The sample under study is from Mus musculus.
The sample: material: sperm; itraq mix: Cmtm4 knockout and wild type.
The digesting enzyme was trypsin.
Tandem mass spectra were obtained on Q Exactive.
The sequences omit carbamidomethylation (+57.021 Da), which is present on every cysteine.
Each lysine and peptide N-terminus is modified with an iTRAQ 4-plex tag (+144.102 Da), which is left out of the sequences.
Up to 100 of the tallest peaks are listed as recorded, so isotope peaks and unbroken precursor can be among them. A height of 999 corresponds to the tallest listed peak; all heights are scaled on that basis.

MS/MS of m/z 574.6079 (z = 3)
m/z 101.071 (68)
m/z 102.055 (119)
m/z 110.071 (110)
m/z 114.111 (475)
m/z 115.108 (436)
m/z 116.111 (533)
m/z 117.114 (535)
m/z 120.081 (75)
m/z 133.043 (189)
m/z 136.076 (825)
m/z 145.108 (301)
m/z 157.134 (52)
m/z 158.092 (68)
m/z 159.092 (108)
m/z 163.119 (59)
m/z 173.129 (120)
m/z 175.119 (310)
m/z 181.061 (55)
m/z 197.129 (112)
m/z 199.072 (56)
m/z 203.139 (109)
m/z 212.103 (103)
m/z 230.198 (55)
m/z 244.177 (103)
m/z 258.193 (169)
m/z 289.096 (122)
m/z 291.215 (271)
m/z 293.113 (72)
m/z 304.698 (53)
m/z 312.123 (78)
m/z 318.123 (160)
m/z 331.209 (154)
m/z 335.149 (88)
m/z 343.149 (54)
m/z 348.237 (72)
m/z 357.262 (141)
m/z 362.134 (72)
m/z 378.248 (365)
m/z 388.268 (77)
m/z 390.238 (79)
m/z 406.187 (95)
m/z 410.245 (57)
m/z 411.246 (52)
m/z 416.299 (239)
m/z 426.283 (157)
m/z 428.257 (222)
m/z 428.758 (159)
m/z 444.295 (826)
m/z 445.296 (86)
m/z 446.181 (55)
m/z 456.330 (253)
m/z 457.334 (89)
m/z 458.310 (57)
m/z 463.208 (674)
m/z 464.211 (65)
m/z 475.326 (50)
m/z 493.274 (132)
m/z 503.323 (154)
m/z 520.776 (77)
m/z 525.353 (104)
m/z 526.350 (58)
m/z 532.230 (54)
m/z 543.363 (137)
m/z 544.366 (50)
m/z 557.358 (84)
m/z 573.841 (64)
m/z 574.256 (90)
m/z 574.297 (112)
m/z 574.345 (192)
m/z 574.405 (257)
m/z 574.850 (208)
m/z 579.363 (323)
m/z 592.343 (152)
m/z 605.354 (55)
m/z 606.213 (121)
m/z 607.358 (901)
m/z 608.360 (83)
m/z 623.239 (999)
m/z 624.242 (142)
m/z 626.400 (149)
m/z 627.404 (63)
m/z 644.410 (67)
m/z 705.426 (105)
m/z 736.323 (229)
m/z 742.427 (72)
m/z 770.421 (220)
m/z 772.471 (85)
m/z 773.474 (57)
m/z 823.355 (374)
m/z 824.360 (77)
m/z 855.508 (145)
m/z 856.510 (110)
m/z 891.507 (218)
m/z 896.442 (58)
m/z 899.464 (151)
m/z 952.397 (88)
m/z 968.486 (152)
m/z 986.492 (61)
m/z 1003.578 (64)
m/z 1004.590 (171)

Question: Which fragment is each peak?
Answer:
175.119	y1 +R
335.149	y2 +C
406.187	y3 +A
463.208	y4 +G
623.239	y5 +C
312.123	y5^2
736.323	y6 +L
823.355	y7 +S
952.397	y8 +E
244.177	b1 +V
331.209	b2 +S
444.295	b3 +L
607.358	b4 +Y
770.421	b5 +Y
899.464	b6 +E
986.492	b7 +S
158.092	y1-NH3
318.123	y2-NH3
446.181	y4-NH3
606.213	y5-NH3
426.283	b3-H2O
968.486	b7-H2O
416.299	a3
579.363	a4
742.427	a5
289.096	internal CGA
293.113	internal YE
102.055	E immonium
133.043	C(cam) immonium
136.076	Y immonium
145.108	intact tag
114.111	tag reporter
115.108	tag reporter
116.111	tag reporter
117.114	tag reporter
445.296	b3 iso1
464.211	y4 iso1
608.360	b4 iso1
624.242	y5 iso1
824.360	y7 iso1

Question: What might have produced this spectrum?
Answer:
* VSLYYESLCGACR (confidence 99%)

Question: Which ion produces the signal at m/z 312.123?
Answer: The ion observed at m/z 312.123 is y5^2. It represents the last 5 residues (CGACR), charge 2+.

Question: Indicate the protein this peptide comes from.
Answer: Gamma-interferon-inducible lysosomal thiol reductase (Ifi30, Q9ESY9), residues 61 to 73.